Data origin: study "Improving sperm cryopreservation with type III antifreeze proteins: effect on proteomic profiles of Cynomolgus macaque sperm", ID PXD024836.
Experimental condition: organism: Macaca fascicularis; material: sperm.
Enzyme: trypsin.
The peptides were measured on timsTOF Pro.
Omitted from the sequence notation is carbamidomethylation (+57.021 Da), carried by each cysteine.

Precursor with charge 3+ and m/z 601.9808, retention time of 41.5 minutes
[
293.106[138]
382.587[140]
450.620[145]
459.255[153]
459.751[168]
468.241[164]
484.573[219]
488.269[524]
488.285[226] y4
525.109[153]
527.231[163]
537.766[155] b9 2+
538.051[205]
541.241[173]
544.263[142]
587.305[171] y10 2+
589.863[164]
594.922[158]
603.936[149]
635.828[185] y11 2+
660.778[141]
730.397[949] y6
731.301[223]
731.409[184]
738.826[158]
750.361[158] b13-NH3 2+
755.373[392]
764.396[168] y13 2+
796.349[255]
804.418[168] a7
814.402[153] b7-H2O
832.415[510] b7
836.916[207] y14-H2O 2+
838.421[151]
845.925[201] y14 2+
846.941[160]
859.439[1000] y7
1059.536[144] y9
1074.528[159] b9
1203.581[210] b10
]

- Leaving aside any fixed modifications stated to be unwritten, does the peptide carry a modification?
  None.

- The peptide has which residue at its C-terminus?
  Arginine, i.e. R.

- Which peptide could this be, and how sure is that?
  IYEKPNSIEELAELR, probability 99%

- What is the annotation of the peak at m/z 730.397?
  The ion observed at m/z 730.397 is y6. It represents the last 6 residues (ELAELR), charge 1+.